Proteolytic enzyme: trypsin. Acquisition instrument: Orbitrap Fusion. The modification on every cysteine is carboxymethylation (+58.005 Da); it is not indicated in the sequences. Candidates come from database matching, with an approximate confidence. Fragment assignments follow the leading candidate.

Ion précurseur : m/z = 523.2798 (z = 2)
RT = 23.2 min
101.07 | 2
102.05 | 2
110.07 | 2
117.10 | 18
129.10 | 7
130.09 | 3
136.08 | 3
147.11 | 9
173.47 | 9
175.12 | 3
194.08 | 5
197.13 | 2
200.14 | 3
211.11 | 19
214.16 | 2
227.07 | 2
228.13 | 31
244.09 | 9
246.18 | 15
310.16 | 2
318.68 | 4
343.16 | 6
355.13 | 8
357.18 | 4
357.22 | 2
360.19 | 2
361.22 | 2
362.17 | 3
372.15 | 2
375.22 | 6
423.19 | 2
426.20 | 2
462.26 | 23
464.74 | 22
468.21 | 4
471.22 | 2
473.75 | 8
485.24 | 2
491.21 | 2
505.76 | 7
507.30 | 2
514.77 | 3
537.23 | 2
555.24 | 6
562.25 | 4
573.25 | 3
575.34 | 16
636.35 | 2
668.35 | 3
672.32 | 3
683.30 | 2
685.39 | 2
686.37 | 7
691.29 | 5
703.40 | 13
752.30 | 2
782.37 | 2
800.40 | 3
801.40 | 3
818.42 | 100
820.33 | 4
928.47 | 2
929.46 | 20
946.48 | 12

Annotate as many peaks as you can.
- Q immonium, 101.07
- E immonium, 102.05
- y1-H2O, 129.10
- y1-NH3, 130.09
- y1, 147.11
- a2, 200.14
- b2-NH3, 211.11
- b2, 228.13
- internal QD, 244.09
- y2, 246.18
- b3, 343.16
- internal DQL, 357.18
- y3-H2O, 357.22
- internal QDQ, 372.15
- y3, 375.22
- y4, 462.26
- y8-H2O(2+), 464.74
- b4, 471.22
- y8(2+), 473.75
- internal QDQL, 485.24
- p-NH3(2+), 514.77
- y5, 575.34
- y6-H2O, 685.39
- y6-NH3, 686.37
- y6, 703.40
- b7-H2O, 782.37
- y7-NH3, 801.40
- y7, 818.42
- y8-H2O, 928.47
- y8-NH3, 929.46
- y8, 946.48

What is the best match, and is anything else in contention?
VQDQLSEVK, very strong, 99%

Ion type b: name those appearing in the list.
b2, b3 and b4.

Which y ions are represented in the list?
y1, y2, y3, y4, y5, y6, y7 and y8.